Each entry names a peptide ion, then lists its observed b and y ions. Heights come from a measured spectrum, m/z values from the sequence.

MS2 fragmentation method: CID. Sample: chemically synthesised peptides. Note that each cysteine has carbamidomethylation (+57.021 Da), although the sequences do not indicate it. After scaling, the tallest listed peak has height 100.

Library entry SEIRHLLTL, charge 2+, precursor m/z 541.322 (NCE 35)
217.0819	4	b2
233.1496	37	y2
312.1666	1	b5^2
346.2336	7	y3
368.7086	33	b6^2
425.2507	91	b7^2
433.2845	23	y7^2
459.3177	2	y4
475.7745	100	b8^2
486.2671	8	b4
497.8058	2	y8^2
596.3766	5	y5
623.3260	17	b5
736.4100	42	b6
752.4777	6	y6
849.4941	76	b7
865.5618	6	y7
950.5418	3	b8

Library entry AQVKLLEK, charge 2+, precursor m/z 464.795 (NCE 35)
147.1128	12	y1
200.1030	48	b2
214.1368	1	b4^2
270.6788	1	b5^2
276.1554	10	y2
299.1714	12	b3
327.2209	2	b6^2
365.2471	11	y6^2
389.2395	12	y3
391.7422	2	b7^2
427.2664	6	b4
429.2764	19	y7^2
502.3235	23	y4
540.3504	10	b5
630.4185	48	y5
653.4344	19	b6
729.4869	100	y6
782.4771	35	b7

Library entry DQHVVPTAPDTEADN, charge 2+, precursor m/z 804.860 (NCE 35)
381.1517	5	b3
480.2201	21	b4
549.2151	2	y5
579.2885	79	b5
645.8017	2	b12^2
681.3203	7	b13^2
738.8337	23	b14^2
761.2948	56	y7
777.3890	7	b7
832.3319	9	y8
848.4261	58	b8
1030.4324	100	y10
1060.5059	5	b10
1129.5007	5	y11
1161.5535	5	b11
1290.5961	7	b12
1361.6332	7	b13

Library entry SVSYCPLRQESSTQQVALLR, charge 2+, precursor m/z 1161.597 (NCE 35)
401.2871	5	y3
472.3242	14	y4
551.8144	2	y10^2
571.3926	6	y5
597.2337	4	b5
616.3357	1	y11^2
654.3061	1	b11^2
680.3650	4	y12^2
694.2865	3	b6
699.4512	11	y6
748.3459	2	b13^2
758.4155	8	y13^2
807.3705	3	b7
812.3752	6	b14^2
814.9576	6	y14^2
827.5098	11	y7
863.4839	27	y15^2
876.4045	12	b15^2
925.9387	7	b16^2
928.5574	15	y8
943.4993	13	y16^2
961.4573	5	b17^2
963.4717	20	b8
1015.5895	22	y9
1017.9993	6	b18^2
1025.0309	3	y17^2
1068.5470	14	y18^2
1074.5414	8	b19^2
1091.5303	11	b9
1102.6215	100	y10
1118.0812	8	y19^2
1220.5729	71	b10
1231.6641	30	y11
1307.6049	21	b11
1359.7227	42	y12
1394.6368	10	b12
1495.6846	7	b13
1623.7432	9	b14
1751.8018	5	b15
1850.8701	16	b16
1921.9072	8	b17

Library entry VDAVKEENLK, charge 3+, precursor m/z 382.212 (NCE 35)
187.6235	6	y3^2
215.1026	13	b2
286.1397	1	b3
430.2478	6	y7^2
465.7664	98	y8^2
523.2798	100	y9^2
632.3250	2	y5

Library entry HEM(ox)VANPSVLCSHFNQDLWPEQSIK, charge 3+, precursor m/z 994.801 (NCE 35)
347.2289	3	y3
398.1763	1	b7^2
414.1442	3	b3
441.6924	4	b8^2
475.2875	6	y4
500.7767	1	y8^2
513.2126	5	b4
558.2902	1	y9^2
584.2497	9	b5
604.3301	3	y5
627.7839	3	b11^2
671.2999	3	b12^2
698.2927	21	b6
701.3828	88	y6
739.8294	5	b13^2
752.8752	1	y12^2
795.3454	1	b7
813.3636	12	b14^2
821.4046	9	y13^2
864.9207	11	y14^2
870.3851	15	b15^2
882.3774	2	b8
887.4622	23	y7
934.4144	19	b16^2
944.9360	12	y15^2
981.4459	11	b9
1000.5462	8	y8
1001.4780	8	y16^2
1048.4698	33	b18^2
1051.0122	4	y17^2
1094.5299	11	b10
1115.5731	13	y9
1141.5095	100	b19^2
1143.0546	54	y19^2
1190.0359	3	b20^2
1200.0760	23	y20^2
1235.5946	22	y21^2
1243.6317	5	y10
1254.5605	9	b11
1285.1288	23	y22^2
1318.5864	9	b22^2
1341.5925	7	b12
1357.6747	21	y11
1358.6465	54	y23^2
1362.1025	7	b23^2
1418.6445	7	b24^2
1423.1678	12	y24^2
1478.6515	1	b13
1504.7430	9	y12
1641.8020	2	y13
1888.8646	2	y15

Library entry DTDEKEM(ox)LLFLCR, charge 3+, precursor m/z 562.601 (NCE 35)
217.0819	5	b2
298.1547	9	y4^2
335.1496	9	y2
354.6967	5	y5^2
433.1658	5	b7^2
448.2337	30	y3
461.1514	3	b4
484.7564	1	y7^2
489.7079	29	b8^2
546.2499	48	b9^2
589.2464	2	b5
595.3021	100	y4
613.3252	5	y9^2
619.7841	13	b10^2
676.3261	8	b11^2
677.8465	6	y10^2
708.3862	13	y5
718.2890	2	b6
735.3600	41	y11^2
756.3414	2	b12^2
821.4702	2	y6
865.3244	4	b7
978.4084	20	b8
1091.4926	5	b9

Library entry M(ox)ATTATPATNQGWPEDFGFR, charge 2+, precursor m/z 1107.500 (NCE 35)
379.2088	2	y3
492.2122	2	b5
526.2772	12	y4
593.2599	7	b6
641.3042	5	y5
761.3498	2	b8
770.3468	2	y6
811.3734	6	y14^2
862.3975	5	b9
867.3995	100	y7
947.9396	3	y17^2
976.4404	3	b10
998.4634	5	y18^2
1033.9819	2	y19^2
1053.4789	8	y8
1110.5004	1	y9
1161.5205	3	b12
1238.5588	7	y10
1347.5997	33	b13
1352.6018	10	y11
1453.6495	12	y12
1524.6866	3	y13
1573.6952	2	b15
1621.7394	70	y14
1688.7220	4	b16
1722.7871	13	y15
1793.8242	3	y16
1835.7905	2	b17
1894.8718	2	y17

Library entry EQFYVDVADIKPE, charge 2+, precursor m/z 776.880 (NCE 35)
245.1132	45	y2
258.1085	3	b2
373.2082	92	y3
405.1768	5	b3
486.2922	22	y4
493.2637	2	y9^2
568.2402	6	b4
574.7953	3	y10^2
601.3192	45	y5
648.3295	15	y11^2
654.8271	12	b11^2
667.3086	19	b5
672.3563	48	y6
703.3535	8	b12^2
712.3588	12	y12^2
782.3356	1	b6
881.4039	18	b7
886.4517	68	y8
952.4411	15	b8
985.5201	35	y9
1067.4680	16	b9
1148.5834	21	y10
1180.5521	100	b10
1295.6519	23	y11
1308.6471	61	b11

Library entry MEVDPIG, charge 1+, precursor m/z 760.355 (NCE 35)
261.0904	7	b2
286.1761	51	y3
360.1588	2	b3
401.2031	21	y4
475.1857	31	b4
500.2715	10	y5
572.2385	12	b5
629.3141	2	y6
685.3225	100	b6

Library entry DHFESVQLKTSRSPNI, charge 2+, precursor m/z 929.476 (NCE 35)
343.1976	4	y3
400.1616	8	b3
430.2296	3	y4
529.2042	10	b4
586.3307	6	y5
616.2361	4	b5
665.3779	2	y12^2
673.3628	15	y6
715.3046	13	b6
729.8992	4	y13^2
758.3812	6	b13^2
774.4105	40	y7
803.4334	25	y14^2
806.9075	6	b14^2
843.3632	16	b7
863.9290	28	b15^2
871.9628	100	y15^2
902.5054	31	y8
956.4472	21	b8
1015.5895	19	y9
1084.5422	9	b9
1143.6481	27	y10
1185.5898	4	b10
1242.7164	8	y11
1272.6219	3	b11
1329.7485	20	y12
1428.7230	7	b12
1458.7911	11	y13
1515.7550	7	b13
1605.8595	6	y14

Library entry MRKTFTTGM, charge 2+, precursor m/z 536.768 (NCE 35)
207.0798	4	y2
288.1489	4	b2
308.1275	4	y3
332.6836	2	b5^2
383.2074	2	b6^2
393.1967	1	y7^2
409.1751	7	y4
416.2438	32	b3
433.7313	10	b7^2
462.2420	8	b8^2
471.2473	100	y8^2
517.2915	4	b4
556.2435	1	y5
657.2913	2	y6
664.3599	9	b5
765.4076	9	b6
785.3862	4	y7
866.4553	3	b7
923.4767	3	b8
941.4873	2	y8